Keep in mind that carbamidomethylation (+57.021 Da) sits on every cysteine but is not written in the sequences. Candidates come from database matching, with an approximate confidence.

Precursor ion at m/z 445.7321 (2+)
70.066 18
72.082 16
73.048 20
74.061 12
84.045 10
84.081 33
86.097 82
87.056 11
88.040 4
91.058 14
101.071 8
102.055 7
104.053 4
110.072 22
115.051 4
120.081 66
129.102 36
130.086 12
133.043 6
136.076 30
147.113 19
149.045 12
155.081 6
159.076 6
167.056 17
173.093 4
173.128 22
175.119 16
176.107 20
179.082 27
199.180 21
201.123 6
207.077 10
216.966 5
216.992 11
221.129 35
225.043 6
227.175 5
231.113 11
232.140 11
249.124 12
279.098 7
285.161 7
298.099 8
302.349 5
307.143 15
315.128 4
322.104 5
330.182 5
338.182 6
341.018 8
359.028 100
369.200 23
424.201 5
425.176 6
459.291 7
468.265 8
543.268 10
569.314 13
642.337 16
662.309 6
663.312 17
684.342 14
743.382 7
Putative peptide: FTVVHCK (secure)
Chemical formula: C40H63N11O10S; Theoretical neutral mass: 889.4480 Da; Bond coverage: 5 of 6; Source protein: Uncharacterized protein (QR46_3390, A0A132NRI1); Position in protein: 53-59
Peak assignments: 120.081 Imm-F, 129.102 y1-18, 221.129 a2, 84.081 Imm-K-17, 110.072 Imm-H, 147.113 y1, 642.337 y5, 72.082 Imm-V, 307.143 y2, 249.124 b2, 130.086 y1-17, 74.061 Imm-T, 231.113 b2-18, 543.268 y4, 743.382 y6, 133.043 Imm-C(cam), 330.182 b3-18

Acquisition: Species: Giardia duodenalis assemblage B. The study tests how stable transfection with a plasmid expressing a foreign gene (E. coli glucuronidase A, GusA, with a puromycin resistance marker) changes the whole proteome of Giardia lamblia WBC6 trophozoites. Untransfected and GusA-transfected trophozoites were compared by label-free shotgun proteomics with three biological replicates each and three repeat injections. Digested with trypsin. The mass spectrometer used was Q Exactive HF, with HCD as the fragmentation method.